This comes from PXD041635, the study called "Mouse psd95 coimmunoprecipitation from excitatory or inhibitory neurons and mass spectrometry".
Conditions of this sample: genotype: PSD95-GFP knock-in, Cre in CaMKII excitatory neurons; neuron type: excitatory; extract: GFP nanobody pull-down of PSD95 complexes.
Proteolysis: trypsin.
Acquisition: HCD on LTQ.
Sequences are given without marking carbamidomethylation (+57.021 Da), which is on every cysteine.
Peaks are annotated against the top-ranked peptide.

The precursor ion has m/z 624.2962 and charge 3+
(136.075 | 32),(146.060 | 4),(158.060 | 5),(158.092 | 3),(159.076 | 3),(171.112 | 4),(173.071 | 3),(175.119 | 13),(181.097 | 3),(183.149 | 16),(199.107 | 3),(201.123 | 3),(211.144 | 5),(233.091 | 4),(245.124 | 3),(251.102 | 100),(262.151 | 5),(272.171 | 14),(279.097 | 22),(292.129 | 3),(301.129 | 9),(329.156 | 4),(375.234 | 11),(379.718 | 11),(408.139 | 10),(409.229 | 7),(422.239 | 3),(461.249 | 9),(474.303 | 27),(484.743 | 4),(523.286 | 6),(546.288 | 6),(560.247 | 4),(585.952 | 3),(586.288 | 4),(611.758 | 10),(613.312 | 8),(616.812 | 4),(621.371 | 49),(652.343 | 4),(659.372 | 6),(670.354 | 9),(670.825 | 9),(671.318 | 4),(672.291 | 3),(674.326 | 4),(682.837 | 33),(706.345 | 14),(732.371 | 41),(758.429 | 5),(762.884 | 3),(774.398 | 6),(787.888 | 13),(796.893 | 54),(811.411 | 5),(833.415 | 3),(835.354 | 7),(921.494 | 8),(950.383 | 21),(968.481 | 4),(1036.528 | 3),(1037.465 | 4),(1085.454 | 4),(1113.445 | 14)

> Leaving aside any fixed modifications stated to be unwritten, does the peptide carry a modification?
The answer is no.

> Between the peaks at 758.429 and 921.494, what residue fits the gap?
A difference of 163.065 is observed; it matches tyrosine (Y), residue mass 163.063.

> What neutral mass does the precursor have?
Multiplying (m/z − 1.00728) by 3 gives a neutral mass of 1869.867 Da.

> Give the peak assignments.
{"175.12": "y1 +R", "262.15": "y2 +S", "375.23": "y3 +I", "474.30": "y4 +V", "621.37": "y5 +F", "758.43": "y6 +H", "379.72": "y6(2+)", "921.49": "y7 +Y", "461.25": "y7(2+)", "1036.53": "y8 +D", "682.84": "y11(2+) +DGR", "732.37": "y12(2+) +V", "796.89": "y13(2+) +E", "585.95": "y14(3+) +Y", "279.10": "b2 +DY", "408.14": "b3 +E", "835.35": "b7", "950.38": "b8 +D", "1113.45": "b9 +Y", "158.09": "y1-NH3", "245.12": "y2-NH3", "616.81": "y10-NH3(2+)", "674.33": "y11-NH3(2+)", "787.89": "y13-H2O(2+)", "251.10": "a2", "1085.45": "a9", "201.12": "IS internal", "301.13": "YH internal", "329.16": "DGR internal", "136.08": "Imm-Y", "586.29": "y14(3+) isotope"}

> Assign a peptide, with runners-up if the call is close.
DYEVDGRDYHFVISR [high]